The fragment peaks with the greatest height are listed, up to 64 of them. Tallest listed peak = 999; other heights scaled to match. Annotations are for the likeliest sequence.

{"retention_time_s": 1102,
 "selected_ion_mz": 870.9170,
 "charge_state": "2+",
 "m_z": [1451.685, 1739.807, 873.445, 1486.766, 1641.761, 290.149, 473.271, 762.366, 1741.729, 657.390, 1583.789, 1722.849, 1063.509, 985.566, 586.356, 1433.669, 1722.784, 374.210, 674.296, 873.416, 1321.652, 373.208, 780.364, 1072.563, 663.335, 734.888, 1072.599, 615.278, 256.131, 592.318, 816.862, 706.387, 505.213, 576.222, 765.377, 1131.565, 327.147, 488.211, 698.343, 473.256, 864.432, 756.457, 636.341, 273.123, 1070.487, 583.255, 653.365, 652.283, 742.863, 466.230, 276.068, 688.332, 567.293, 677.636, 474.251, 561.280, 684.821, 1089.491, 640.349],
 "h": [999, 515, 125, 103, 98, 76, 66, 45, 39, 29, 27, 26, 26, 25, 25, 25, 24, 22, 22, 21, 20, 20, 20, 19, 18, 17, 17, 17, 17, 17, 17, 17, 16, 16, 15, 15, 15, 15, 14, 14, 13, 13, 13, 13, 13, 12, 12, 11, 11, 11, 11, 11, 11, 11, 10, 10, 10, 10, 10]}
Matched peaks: 373.208 is y3 +PEK; 474.251 is y4 +T; 561.280 is y5 +S; 1451.685 is y13; 1641.761 is y14 +W(kyn); 290.149 is b2 +VW(kyn); 1433.669 is y13-H2O
Putative IDs:
1. VW(kyn)PSFDEITTSTPEK | 0.40

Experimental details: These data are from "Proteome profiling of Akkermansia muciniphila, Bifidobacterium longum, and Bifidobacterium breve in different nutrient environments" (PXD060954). Sample origin: Akkermansia muciniphila ATCC BAA-835. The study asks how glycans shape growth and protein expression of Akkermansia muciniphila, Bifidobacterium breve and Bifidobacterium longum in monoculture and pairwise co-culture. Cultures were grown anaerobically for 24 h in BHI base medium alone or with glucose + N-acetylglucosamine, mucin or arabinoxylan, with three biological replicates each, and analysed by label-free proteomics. Recorded for this sample: strain: ATCC BAA-835; treatment: monoculture; medium: BHI base medium; material: cell pellet; time: 24 h. Digested with trypsin. Acquisition was done on timsTOF Pro.